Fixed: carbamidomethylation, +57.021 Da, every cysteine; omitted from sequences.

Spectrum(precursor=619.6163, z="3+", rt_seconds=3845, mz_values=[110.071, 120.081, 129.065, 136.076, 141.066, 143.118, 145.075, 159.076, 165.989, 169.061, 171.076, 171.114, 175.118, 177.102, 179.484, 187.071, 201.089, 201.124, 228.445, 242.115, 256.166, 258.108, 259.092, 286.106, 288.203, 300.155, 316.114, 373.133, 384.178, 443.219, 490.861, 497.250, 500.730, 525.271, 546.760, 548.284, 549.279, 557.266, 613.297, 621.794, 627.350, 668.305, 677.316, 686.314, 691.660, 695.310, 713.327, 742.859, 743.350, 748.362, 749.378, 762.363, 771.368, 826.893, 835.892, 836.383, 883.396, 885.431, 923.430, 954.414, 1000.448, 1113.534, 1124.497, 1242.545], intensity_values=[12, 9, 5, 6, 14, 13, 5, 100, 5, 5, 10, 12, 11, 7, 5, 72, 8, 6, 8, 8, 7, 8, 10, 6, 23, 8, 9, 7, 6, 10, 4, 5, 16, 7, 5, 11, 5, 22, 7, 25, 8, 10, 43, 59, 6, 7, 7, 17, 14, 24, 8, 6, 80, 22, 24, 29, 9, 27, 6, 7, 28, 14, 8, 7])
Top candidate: DAEGLEEIDHAEMELR - 0.99
PTMs: none | Molecular formula: C76H121N21O31S | Matched intensity: 74% | Bonds covered: 13 of 15 | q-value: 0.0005 | Species: Rattus norvegicus | Observed mass: 1855.827 Da | Stretches of unproven order: D1-A2, M13-E14
Assigned peaks: 110.07 imm(H), 143.12 internal GL-CO, 159.08 a2+, 169.06 b2-H2O+, 171.11 internal GL, 175.12 y1+, 187.07 b2+, 201.09 internal AE, 258.11 internal AEG, 259.09 internal EE, 288.20 y2+, 300.16 internal EGL, 316.11 b3+, 373.13 b4+, 443.22 y7++, 500.73 y8++, 548.28 y4+, 557.27 y9++, 621.79 y10++, 677.32 y5+, 686.31 y11++, 742.86 y12++, 748.36 y6+, 762.36 y13-H2O++, 771.37 y13++, 826.89 y14-H2O++, 835.89 y14++, 885.43 y7+, 954.41 b9-H2O+, 1000.45 y8+, 1113.53 y9+

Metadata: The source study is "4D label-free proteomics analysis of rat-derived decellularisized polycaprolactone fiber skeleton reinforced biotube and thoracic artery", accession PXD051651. This one is from Rattus norvegicus. Recorded for this sample: material: decellularized polycaprolactone fiber reinforced biotube. Proteolytic enzyme: trypsin. Acquisition: HCD on Orbitrap Fusion.